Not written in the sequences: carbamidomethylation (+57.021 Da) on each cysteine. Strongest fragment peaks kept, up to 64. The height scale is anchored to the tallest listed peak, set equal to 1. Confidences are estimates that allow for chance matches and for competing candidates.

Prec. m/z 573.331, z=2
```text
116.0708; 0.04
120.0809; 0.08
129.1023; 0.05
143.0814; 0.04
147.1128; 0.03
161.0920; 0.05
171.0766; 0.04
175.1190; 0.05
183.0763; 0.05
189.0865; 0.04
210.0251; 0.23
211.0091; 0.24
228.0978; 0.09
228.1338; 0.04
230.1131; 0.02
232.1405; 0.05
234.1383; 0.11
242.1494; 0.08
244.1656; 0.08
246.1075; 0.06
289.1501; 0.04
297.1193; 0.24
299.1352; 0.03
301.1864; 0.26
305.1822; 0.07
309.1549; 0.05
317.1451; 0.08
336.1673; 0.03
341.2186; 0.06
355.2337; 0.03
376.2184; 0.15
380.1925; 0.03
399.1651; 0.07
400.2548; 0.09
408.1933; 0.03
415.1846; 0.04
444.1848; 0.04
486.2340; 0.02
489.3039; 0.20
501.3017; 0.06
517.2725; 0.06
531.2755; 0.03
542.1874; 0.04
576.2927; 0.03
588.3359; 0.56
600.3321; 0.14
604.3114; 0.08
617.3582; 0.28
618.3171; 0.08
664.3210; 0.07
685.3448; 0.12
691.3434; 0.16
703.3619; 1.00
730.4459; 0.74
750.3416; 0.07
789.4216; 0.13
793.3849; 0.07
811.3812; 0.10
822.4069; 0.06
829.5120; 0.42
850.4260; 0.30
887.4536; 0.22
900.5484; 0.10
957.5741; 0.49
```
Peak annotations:
mz,ion
147.1128,y1
305.1822,y3
376.2184,y4
489.3039,y5
617.3582,y6
730.4459,y7
829.5120,y8
900.5484,y9
957.5741,y10
189.0865,b2
246.1075,b3
317.1451,b4
129.1023,y1-H2O
600.3321,y6-NH3
171.0766,b2-H2O
228.0978,b3-H2O
299.1352,b4-H2O
161.0920,a2
289.1501,a4
228.1338,GAV internal
230.1131,TGA internal
341.2186,VLQ internal
355.2337,LQI internal
ID: STGAVLQIAASK - 0.99
Molecular formula: C49H88N14O17; Calculated mass: 1144.6452 Da; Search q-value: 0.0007; Species: Chlamydomonas reinhardtii; Observed mass: 1144.647 Da; Cleavage: one end was not made by the enzyme

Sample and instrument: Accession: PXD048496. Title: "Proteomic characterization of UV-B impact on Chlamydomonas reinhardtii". Sample source (organism): Chlamydomonas reinhardtii. Digested with trypsin. Acquired on Q Exactive HF.